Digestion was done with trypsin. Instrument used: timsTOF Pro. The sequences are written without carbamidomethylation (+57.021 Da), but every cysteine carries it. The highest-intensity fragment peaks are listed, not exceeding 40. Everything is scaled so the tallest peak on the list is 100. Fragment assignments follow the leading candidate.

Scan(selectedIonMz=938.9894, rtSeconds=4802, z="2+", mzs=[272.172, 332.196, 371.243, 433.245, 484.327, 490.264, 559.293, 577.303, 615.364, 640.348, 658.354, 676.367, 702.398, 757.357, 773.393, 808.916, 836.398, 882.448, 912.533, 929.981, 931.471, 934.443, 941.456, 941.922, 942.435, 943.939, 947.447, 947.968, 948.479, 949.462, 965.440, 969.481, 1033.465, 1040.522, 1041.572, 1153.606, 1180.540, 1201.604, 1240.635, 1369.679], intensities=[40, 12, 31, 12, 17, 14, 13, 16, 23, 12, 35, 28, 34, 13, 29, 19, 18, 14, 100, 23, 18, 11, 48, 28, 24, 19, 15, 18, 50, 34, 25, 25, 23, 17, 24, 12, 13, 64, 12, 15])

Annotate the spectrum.
y2 +PR = 272.172, y3 +V = 371.243, y4 +I = 484.327, y5 +M = 615.364, y6 +S = 702.398, y8 +PI = 912.533, y9 +E = 1041.572, y10 +C = 1201.604, y14 2+ = 773.393, y15 2+ +A = 808.916, y16 2+ +F = 882.448, b3 +LFA = 332.196, b4 +T = 433.245, b5 +G = 490.264, b6 +S = 577.303, b7 +V = 676.367, b8 +C = 836.398, b9 +E = 965.440, y12-H2O = 1369.679, b6-H2O = 559.293, b7-H2O = 658.354, p-H2O 2+ = 929.981

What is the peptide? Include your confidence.
LFATGSVCEPISMIVPR (99%)

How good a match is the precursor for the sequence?
Error +3.0 ppm vs. calculated m/z 938.9866.